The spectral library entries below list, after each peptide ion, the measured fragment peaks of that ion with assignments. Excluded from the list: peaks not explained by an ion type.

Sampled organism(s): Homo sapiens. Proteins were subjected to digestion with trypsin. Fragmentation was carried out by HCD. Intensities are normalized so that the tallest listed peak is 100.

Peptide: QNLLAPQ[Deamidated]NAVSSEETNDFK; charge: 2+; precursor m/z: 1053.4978
129.102 3 y1-H2O
130.087 1 y1-NH3
147.112 3 y1
199.107 3 internal-PQ[Deamidated]-CO
226.081 4 b2-NH3
227.102 8 internal-PQ[Deamidated]
294.180 8 y2
339.165 100 b3-NH3
341.144 10 internal-PQ[Deamidated]N
409.206 3 y3
412.181 15 internal-APQ[Deamidated]N
452.248 54 b4-NH3
511.249 6 internal-PQ[Deamidated]NAV
624.296 5 y5
753.337 6 y6
775.339 3 y14-NH3^2+
783.849 8 y14^2+
819.368 2 y15^2+
882.375 4 y7
934.452 3 b9-NH3
969.412 5 y8
1056.445 25 y9
1155.514 10 y10
1226.539 4 y11
1340.590 4 y12
1566.682 16 y14
Probability: 95%

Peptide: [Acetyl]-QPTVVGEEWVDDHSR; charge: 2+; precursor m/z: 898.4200
143.083 6 a1
171.078 22 b1
171.114 5 internal-PT-CO
175.121 13 y1
181.099 26 internal-PT-H2O
199.110 20 internal-PT
251.104 12 b2-NH3
280.168 53 internal-PTV-H2O
298.178 33 internal-PTV
351.169 17 b3-H2O
369.181 5 b3
397.247 20 internal-PTVV
399.214 30 y3
450.239 32 b4-H2O
468.250 16 b4
514.241 25 y4
615.265 5 y10^2+
629.273 23 y5
664.804 5 y11^2+
714.337 5 y12^2+
728.337 20 y6
804.388 16 y14-H2O^2+
813.392 83 y14^2+
914.420 33 y7
1043.466 23 y8
1172.518 17 y9
1211.523 5 y10-H2O
1229.530 100 y10
1328.600 64 y11
1427.670 16 y12
1625.778 17 y14
Probability: 99%